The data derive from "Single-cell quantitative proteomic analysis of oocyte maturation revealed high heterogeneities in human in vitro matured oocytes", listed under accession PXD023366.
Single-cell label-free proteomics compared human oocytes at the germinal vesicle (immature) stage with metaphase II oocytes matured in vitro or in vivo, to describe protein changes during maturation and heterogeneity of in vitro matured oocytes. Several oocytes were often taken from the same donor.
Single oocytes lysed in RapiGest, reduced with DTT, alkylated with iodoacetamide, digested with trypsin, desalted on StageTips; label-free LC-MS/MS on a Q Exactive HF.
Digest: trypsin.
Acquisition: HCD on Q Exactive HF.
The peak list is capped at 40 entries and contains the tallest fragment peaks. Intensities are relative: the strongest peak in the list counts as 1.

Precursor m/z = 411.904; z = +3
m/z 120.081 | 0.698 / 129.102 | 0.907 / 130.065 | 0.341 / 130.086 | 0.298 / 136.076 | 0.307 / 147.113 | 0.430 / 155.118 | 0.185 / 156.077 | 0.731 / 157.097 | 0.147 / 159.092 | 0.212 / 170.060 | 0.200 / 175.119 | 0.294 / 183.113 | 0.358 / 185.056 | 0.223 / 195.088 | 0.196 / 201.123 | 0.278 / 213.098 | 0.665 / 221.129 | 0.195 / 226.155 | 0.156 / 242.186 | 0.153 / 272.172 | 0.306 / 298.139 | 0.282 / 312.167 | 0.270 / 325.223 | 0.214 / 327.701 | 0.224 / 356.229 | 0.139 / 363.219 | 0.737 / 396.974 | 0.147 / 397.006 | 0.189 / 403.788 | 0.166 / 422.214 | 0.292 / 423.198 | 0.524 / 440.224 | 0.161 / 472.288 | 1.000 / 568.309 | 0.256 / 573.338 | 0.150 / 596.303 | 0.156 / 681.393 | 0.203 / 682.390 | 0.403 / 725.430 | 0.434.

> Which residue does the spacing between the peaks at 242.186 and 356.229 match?
The two peaks differ by 114.043; this matches asparagine (N), residue mass 114.043.

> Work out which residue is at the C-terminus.
H (histidine).

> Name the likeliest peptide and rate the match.
LKNPDLIQVGH
Match confidence: 0.99

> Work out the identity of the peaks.
156.077 y1+; 213.098 y2+; 423.198 y4-NH3+; 422.214 y4-H2O+; 312.167 y3+; 568.309 b5+; 681.393 b6+; 195.088 y2-H2O+; 440.224 y4+; 242.186 b2+; 356.229 b3+

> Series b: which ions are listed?
b2, b3, b5 and b6.

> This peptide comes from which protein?
NACHT, LRR and PYD domains-containing protein 7 (NLRP7, Q8WX94), residues 510 to 520.

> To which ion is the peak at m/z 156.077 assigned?
The m/z 156.077 peak is y1+, meaning the last residue (H), charge 1+.

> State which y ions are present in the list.
y1, y2, y3 and y4.